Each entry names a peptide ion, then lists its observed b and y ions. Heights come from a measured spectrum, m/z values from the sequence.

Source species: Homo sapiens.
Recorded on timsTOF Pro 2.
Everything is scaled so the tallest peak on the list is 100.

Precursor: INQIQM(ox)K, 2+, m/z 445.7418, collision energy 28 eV
294.148 / 62 = y2
356.193 / 40 = b3
422.207 / 100 = y3
535.291 / 61 = y4
663.349 / 29 = y5
777.392 / 77 = y6

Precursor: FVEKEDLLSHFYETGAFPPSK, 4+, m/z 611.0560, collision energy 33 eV
247.144 / 44 = b2
331.198 / 69 = y3
428.250 / 100 = y4
504.282 / 50 = b4
575.319 / 19 = y5
599.809 / 65 = b10++
646.356 / 50 = y6
673.343 / 50 = b11++
703.377 / 41 = y7
748.351 / 39 = b6
804.425 / 65 = y8
819.396 / 59 = b13++
847.433 / 51 = y15++
869.920 / 86 = b14++
898.430 / 35 = b15++
933.949 / 65 = b16++
974.519 / 61 = b8
1061.551 / 38 = b9

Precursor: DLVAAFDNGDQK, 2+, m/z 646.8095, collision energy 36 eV
229.118 / 54 = b2
275.171 / 55 = y2
328.187 / 46 = b3
399.224 / 26 = b4
447.220 / 100 = y4
470.261 / 58 = b5
561.263 / 65 = y5
676.290 / 47 = y6
823.358 / 41 = y7
894.395 / 50 = y8
965.432 / 65 = y9
1064.501 / 28 = y10

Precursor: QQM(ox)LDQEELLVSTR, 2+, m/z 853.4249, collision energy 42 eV
257.124 / 74 = b2
363.199 / 89 = y3
404.160 / 72 = b3
462.267 / 60 = y4
517.244 / 43 = b4
575.351 / 100 = y5
632.271 / 60 = b5
688.435 / 61 = y6
817.478 / 42 = y7
889.372 / 57 = b7
946.520 / 32 = y8
1074.579 / 32 = y9
1189.606 / 37 = y10
1302.690 / 60 = y11
1343.651 / 24 = b11
1449.725 / 10 = y12

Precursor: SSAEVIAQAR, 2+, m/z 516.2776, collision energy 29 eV
246.108 / 45 = b3
374.215 / 22 = y3
375.151 / 64 = b4
445.252 / 65 = y4
474.219 / 31 = b5
558.336 / 100 = y5
587.304 / 30 = b6
657.404 / 65 = y6
658.341 / 38 = b7
786.399 / 27 = b8
786.447 / 52 = y7
857.436 / 20 = b9
857.484 / 42 = y8
944.516 / 25 = y9

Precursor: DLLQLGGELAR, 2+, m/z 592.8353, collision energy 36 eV
229.118 / 60 = b2
246.156 / 14 = y2
342.202 / 25 = b3
359.240 / 31 = y3
470.261 / 18 = b4
488.283 / 40 = y4
545.304 / 33 = y5
602.326 / 100 = y6
715.410 / 53 = y7
826.430 / 28 = b8
843.468 / 33 = y8
939.515 / 21 = b9
956.552 / 24 = y9

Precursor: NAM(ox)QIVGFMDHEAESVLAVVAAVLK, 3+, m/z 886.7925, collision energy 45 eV
333.123 / 63 = b3
600.408 / 45 = y6
673.334 / 48 = b6
1008.464 / 83 = b9
1043.056 / 100 = y20++
1069.698 / 37 = y11
1099.598 / 40 = y21++